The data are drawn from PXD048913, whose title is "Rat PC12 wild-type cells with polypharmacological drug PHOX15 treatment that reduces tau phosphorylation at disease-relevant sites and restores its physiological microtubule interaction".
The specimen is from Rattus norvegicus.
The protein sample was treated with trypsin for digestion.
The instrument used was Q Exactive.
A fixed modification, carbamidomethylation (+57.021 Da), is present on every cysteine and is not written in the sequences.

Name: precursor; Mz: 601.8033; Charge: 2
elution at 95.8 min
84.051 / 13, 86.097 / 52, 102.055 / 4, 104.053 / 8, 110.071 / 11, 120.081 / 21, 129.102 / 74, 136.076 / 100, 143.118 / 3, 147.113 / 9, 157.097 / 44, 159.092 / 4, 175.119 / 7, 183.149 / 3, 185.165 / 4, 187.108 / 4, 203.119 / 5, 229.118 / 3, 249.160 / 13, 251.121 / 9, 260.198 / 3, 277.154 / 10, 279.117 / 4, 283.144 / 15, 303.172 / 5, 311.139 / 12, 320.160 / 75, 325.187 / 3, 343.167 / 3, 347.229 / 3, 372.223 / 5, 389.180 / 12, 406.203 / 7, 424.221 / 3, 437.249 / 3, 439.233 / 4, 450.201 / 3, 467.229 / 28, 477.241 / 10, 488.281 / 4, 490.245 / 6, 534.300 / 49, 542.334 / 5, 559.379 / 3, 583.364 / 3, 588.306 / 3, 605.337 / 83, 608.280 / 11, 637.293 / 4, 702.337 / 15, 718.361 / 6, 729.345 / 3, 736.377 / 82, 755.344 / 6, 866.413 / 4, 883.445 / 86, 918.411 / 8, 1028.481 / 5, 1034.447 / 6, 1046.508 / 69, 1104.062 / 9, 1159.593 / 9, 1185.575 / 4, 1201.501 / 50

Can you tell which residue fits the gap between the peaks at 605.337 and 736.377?
The gap amounts to 131.040; the matching residue is methionine (M) at residue mass 131.040.

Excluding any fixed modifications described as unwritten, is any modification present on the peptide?
Yes, the peptide bears carbamylation on the N-terminus.

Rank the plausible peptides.
(carb)-IYFMAGSSRK (0.85)

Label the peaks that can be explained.
86.097 (immonium L/I); 104.053 (immonium M); 120.081 (immonium F); 129.102 (a1); 136.076 (immonium Y); 147.113 (y1); 157.097 (b1); 251.121 (internal FM-CO); 279.117 (internal FM); 283.144 (internal YF-CO); 303.172 (y6^2+); 311.139 (internal YF); 320.160 (b2); 439.233 (a3); 467.229 (b3); 534.300 (y5); 588.306 (y6-NH3); 605.337 (y6); 718.361 (y7-H2O); 736.377 (y7); 866.413 (y8-NH3); 883.445 (y8); 1046.508 (y9)

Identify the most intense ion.
The peak at m/z 136.076 is immonium Y: the immonium ion of tyrosine.

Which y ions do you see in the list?
y1, y5, y6, y7, y8 and y9.

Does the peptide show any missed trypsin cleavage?
1 in total, after R9.

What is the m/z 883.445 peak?
What appears at m/z 883.445 is y8, namely the last 8 residues (FMAGSSRK), charge 1+.